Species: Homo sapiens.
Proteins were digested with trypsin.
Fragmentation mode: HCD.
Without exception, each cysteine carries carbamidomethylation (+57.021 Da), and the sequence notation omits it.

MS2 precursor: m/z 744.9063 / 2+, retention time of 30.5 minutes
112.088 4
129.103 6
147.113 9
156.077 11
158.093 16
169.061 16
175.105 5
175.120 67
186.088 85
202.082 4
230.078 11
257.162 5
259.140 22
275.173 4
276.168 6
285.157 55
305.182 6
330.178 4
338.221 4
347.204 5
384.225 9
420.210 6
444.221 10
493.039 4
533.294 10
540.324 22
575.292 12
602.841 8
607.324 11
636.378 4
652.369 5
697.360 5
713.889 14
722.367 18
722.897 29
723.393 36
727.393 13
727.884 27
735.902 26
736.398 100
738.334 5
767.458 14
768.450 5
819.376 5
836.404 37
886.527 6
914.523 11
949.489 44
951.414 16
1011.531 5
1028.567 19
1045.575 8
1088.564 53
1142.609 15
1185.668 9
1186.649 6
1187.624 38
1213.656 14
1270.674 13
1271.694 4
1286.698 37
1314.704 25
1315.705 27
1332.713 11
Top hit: GQVVRINFNNATR [secure]
Formula: C63H105N23O19
Mass error: +1.6 ppm
Cleavages seen: 11 of 12
Neutral mass: 1487.798 Da
Annotated peaks:
- y1, 175.120
- y2, 276.168
- y3, 347.204
- y5, 575.292
- y6, 722.367
- y7, 836.404
- y8, 949.489
- y11++, 652.369
- b2, 186.088
- b3, 285.157
- b4, 384.225
- b5, 540.324
- b7, 767.458
- b8, 914.523
- b9, 1028.567
- b10, 1142.609
- b11, 1213.656
- b11++, 607.324
- b12, 1314.704
- y2-NH3, 259.140
- y3-NH3, 330.178
- y4-NH3, 444.221
- y7-NH3, 819.376
- y9-NH3, 1088.564
- y10-H2O, 1186.649
- y10-NH3, 1187.624
- y11-NH3, 1286.698
- b2-NH3, 169.061
- b9-NH3, 1011.531
- a2, 158.093
- a3, 257.162
- a8, 886.527
- parent-H2O++, 735.902
- parent-NH3++, 736.398
- immonium R-NH3, 112.088
- b12 M+1, 1315.705